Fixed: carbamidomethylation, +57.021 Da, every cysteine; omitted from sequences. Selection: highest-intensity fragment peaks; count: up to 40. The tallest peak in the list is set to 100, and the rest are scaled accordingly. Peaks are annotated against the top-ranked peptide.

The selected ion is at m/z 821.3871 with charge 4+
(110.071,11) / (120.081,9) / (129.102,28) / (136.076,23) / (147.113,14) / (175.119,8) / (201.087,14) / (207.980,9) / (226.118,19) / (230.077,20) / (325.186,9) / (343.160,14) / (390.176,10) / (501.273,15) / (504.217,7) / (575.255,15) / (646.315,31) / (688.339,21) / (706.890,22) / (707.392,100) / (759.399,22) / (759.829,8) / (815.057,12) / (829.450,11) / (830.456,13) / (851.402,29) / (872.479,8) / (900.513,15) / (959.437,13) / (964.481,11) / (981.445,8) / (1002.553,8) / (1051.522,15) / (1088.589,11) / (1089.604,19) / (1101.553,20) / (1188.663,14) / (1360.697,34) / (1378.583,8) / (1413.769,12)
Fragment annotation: 390.176: y3+ +HAY; 504.217: y4+ +N; 575.255: y5+ +A; 688.339: y6+ +I; 851.402: y7+ +Y; 964.481: y8+ +L; 1051.522: y9+ +S; 201.087: b2+ +AE; 981.445: b21++; 230.077: internal DGG; 343.160: internal EVN; 110.071: immonium H; 136.076: immonium Y
Likeliest peptide: AEVNGLAAQGKYEGSGEDGGAAAQSLYIANHAY
Probability: 0.90
Other possibilities: n/a
Chemical formula: C141H212N40O51
Precursor error: -1.0 ppm
Source protein: Fructose-bisphosphate aldolase C (ALDOC, P09972)
Location: 332-364
Organism: Homo sapiens
Observed mass: 3281.519 Da
Residues whose order the peaks leave open: A1-E2, V3-A21, A22-Q24, H31-Y33

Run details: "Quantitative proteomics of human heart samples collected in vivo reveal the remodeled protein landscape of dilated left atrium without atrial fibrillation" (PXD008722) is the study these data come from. Sample organism: Homo sapiens. Experimental condition: material: right atrium biopsy; clinical group: mitral valve regurgitation; fraction: 8. Digest: trypsin. Mass spectrometer Q Exactive, fragmentation HCD.